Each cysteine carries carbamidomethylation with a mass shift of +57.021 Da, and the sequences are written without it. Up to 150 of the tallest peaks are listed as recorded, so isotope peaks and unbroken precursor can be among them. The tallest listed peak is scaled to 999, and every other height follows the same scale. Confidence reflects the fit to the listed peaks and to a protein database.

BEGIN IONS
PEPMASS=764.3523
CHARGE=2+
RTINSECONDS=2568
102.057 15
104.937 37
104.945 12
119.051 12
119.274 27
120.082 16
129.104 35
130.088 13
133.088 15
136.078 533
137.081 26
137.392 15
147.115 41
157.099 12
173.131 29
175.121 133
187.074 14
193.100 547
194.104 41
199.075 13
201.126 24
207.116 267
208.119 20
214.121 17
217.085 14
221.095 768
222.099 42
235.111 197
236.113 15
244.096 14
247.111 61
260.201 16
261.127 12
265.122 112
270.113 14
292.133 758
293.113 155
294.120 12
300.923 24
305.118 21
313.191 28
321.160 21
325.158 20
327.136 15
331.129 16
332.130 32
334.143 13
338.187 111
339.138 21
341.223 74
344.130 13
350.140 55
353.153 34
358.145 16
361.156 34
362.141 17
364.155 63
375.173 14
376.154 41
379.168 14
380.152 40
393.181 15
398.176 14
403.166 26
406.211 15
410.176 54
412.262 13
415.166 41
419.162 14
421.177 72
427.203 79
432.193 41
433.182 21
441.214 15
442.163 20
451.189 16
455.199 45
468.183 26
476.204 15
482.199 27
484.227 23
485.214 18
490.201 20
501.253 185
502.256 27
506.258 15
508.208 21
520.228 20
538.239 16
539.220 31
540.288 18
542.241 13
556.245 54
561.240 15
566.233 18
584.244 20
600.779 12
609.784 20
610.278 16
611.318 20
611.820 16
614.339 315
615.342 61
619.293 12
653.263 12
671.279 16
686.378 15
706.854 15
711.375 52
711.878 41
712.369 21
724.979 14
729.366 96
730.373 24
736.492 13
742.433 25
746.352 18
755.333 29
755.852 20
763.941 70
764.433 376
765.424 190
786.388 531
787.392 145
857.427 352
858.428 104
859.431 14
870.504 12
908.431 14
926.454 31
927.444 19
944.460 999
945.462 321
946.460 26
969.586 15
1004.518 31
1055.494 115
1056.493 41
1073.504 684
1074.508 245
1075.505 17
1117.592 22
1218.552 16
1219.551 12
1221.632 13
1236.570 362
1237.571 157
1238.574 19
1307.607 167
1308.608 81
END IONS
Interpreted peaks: 175.12: y1, 338.19: y2, 501.25: y3, 614.34: y4, 729.37: y5, 786.39: y6, 857.43: y7, 944.46: y8, 1073.50: y9, 1236.57: y10, 1307.61: y11, 221.10: b2, 292.13: b3, 455.20: b4, 584.24: b5, 671.28: b6, 321.16: y2-NH3, 484.23: y3-NH3, 926.45: y8-H2O, 1055.49: y9-H2O, 1218.55: y10-H2O, 609.78: y10-H2O++, 610.28: y10-NH3++, 566.23: b5-H2O, 653.26: b6-H2O, 193.10: a2, 427.20: a4, 556.25: a5, 199.08: internal-ES-H2O, 207.12: internal-YA-CO, 217.09: internal-ES, 235.11: internal-YA, 244.10: internal-AGD, 327.14: internal-YY, 331.13: internal-SAGD, 362.14: internal-YES-H2O, 364.16: internal-AYE, 380.15: internal-YES, 398.18: internal-YAY, 451.19: internal-AYES, 102.06: E immonium, 136.08: Y immonium, 137.08: Y immonium iso1, 194.10: a2 iso1, 208.12: internal-YA-CO iso1, 222.10: b2 iso1, 236.11: internal-YA iso1, 502.26: y3 iso1, 615.34: y4 iso1, 730.37: y5 iso1, 787.39: y6 iso1, 858.43: y7 iso1, 859.43: y7 iso2, 945.46: y8 iso1, 946.46: y8 iso2, 1056.49: y9-H2O iso1, 1074.51: y9 iso1, 1075.51: y9 iso2, 1219.55: y10-H2O iso1, 1237.57: y10 iso1, 1238.57: y10 iso2, 1308.61: y11 iso1
Putative peptide: GYAYESAGDIYYR (0.99)
Formula: C70H94N16O23
Matched intensity: 76%
Bond coverage: 11 of 12
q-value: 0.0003
Measured neutral mass: 1526.690 Da

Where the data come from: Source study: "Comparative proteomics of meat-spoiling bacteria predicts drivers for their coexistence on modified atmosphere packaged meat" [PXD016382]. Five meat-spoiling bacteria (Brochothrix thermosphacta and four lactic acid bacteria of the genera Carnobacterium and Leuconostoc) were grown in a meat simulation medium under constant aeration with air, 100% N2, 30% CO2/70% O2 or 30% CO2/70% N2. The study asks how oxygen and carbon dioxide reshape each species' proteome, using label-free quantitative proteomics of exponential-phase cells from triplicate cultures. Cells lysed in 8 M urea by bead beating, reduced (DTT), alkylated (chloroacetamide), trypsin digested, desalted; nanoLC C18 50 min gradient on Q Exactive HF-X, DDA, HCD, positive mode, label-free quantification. Conditions of this sample: material: bacterial cells; medium: meat simulation medium; time: exponential growth phase. For digestion, trypsin was used. Fragmentation was carried out by HCD, with Q Exactive HF-X as the instrument.